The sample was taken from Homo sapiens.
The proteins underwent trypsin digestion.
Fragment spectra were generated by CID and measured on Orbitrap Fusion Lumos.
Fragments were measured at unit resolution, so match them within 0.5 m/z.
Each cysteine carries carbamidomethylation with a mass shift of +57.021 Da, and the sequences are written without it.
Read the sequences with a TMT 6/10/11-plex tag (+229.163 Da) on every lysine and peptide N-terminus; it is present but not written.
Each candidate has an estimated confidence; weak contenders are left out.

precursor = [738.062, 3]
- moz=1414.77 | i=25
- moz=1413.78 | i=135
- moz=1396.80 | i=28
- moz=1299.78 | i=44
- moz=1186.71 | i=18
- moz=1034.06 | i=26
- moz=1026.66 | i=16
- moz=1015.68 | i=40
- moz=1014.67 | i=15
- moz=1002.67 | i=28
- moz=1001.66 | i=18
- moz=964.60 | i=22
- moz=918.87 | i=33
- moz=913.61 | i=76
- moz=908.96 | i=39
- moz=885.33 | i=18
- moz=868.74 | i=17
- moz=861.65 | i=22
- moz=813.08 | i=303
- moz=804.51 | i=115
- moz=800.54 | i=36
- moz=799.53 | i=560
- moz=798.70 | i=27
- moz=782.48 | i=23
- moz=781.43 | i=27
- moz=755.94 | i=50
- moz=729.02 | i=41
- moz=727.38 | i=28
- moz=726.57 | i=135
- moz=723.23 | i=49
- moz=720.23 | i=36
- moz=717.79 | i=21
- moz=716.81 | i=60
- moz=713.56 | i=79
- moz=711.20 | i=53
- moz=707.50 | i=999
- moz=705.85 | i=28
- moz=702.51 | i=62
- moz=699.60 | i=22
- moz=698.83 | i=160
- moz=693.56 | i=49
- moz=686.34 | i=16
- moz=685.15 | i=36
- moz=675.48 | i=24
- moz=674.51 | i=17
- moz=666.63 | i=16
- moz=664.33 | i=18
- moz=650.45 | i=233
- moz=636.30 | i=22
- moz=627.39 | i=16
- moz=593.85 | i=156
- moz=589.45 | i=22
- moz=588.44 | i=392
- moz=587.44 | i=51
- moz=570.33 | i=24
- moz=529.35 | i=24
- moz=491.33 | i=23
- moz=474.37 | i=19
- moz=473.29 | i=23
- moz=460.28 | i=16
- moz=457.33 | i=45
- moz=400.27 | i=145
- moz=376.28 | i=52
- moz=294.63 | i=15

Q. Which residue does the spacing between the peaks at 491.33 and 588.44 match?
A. Observed difference: 97.11. Matching residue: proline (P). Residue mass: 97.05.

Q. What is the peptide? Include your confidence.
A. LM(ox)HLTSEELNPNPDK (prob. 0.99)

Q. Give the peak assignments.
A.
376.28,y1+
400.27,y5++
457.33,y6++
491.33,y2+
529.35,b7++
588.44,y3+
589.45,y3+ M+1
593.85,b8++
627.39,b3+
650.45,b9++
698.83,b10-H2O++ or b10-NH3++
702.51,y4+
707.50,b10++
755.94,b11++
781.43,y5-H2O+
799.53,y5+
800.54,y5+ M+1
813.08,b12++
861.65,b13++
913.61,y6+
1026.66,y7+
1186.71,b8+
1299.78,b9+
1396.80,b10-NH3+
1413.78,b10+
1414.77,b10+ M+1

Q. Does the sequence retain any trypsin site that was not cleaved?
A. No missed cleavages.

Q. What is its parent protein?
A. NudC domain-containing protein 1 (NUDCD1, Q96RS6), residues 383 to 397.

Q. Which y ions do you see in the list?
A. y1, y2, y3, y4, y5, y6 and y7.

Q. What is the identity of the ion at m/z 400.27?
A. Ion: y5++. m/z: 400.27. Corresponds to the last 5 residues (PNPDK), charge 2+.